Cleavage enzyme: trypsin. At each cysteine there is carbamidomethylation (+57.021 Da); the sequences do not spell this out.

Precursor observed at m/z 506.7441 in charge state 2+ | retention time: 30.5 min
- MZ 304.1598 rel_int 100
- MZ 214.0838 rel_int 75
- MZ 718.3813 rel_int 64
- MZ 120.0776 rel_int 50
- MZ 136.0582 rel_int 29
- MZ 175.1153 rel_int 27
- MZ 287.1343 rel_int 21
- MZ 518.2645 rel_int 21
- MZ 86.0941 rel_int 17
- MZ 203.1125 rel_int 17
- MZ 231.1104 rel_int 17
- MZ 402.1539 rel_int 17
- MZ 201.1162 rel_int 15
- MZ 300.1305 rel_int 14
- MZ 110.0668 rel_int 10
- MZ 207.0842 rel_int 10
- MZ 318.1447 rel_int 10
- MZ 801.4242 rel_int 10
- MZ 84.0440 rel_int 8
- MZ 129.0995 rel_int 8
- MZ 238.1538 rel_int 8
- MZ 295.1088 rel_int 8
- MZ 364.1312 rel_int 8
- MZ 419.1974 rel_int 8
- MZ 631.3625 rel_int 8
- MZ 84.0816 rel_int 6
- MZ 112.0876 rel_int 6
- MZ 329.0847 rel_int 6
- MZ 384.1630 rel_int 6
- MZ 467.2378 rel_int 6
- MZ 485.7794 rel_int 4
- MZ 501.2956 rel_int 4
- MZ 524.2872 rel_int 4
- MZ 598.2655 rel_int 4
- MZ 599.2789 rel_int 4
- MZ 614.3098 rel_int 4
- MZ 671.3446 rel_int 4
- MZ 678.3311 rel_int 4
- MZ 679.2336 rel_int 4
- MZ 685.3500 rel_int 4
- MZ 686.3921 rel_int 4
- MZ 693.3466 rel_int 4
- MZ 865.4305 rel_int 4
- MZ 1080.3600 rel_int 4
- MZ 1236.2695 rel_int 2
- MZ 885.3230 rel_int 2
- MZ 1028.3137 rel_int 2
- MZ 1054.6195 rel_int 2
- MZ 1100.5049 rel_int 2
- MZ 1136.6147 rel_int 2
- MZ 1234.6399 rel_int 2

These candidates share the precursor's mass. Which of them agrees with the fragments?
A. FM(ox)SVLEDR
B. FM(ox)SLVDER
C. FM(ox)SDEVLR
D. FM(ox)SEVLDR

B

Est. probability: 99%
Matched peaks: imm(E-18) 84.04, imm(L/I) 86.09, imm(R-17) 112.09, a1 120.08, y1 175.12, y2-17 287.13, b2 295.11, y2 304.16, b3-64 318.14, b3-18 364.13, y3-17 402.15, y3 419.20, y4 518.26, y5-17 614.31, y5 631.36, y6 718.38, y7-64 801.42, y7 865.43